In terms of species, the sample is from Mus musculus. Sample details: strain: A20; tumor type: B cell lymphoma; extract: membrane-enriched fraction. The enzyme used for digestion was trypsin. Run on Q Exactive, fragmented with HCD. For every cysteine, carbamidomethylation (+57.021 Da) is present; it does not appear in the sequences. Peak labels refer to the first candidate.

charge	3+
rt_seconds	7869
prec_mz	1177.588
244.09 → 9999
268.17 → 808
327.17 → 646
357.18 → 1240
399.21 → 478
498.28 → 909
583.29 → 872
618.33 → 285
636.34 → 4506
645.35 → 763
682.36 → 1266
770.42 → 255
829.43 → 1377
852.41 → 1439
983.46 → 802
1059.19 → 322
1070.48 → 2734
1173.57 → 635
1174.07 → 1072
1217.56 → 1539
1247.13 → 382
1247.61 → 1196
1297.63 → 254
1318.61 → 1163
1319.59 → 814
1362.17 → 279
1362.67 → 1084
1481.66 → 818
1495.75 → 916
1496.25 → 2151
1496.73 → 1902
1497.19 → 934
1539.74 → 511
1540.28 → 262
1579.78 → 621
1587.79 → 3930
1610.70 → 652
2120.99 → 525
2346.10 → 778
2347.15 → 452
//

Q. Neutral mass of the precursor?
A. Result 3529.742 Da; calc: (m/z − 1.00728) × 3.

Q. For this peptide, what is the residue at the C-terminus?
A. Lysine (K)

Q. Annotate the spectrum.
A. 636.34 (y5), 852.41 (y7), 983.46 (y8), 1070.48 (y9), 1217.56 (y10), 1318.61 (y11), 1481.66 (y12), 1610.70 (y13), 2120.99 (y18), 2346.10 (y20), 1173.57 (y20++), 1362.17 (y23++), 1495.75 (y26++), 1587.79 (y28++), 244.09 (b2), 357.18 (b3), 1496.73 (b27++), 618.33 (y5-H2O), 268.17 (int(PGL)), 327.17 (int(PQT)), 399.21 (int(PGLM)), 498.28 (int(PGLMV)), 583.29 (int(PSPGLM)), 645.35 (int(PGLMVF)), 1174.07 (y20++ isotope), 1496.25 (y26++ isotope)

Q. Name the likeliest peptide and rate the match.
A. DQIPSPGLMVFPKPQTALEYTFSMSEPQTYK (prob. 99%)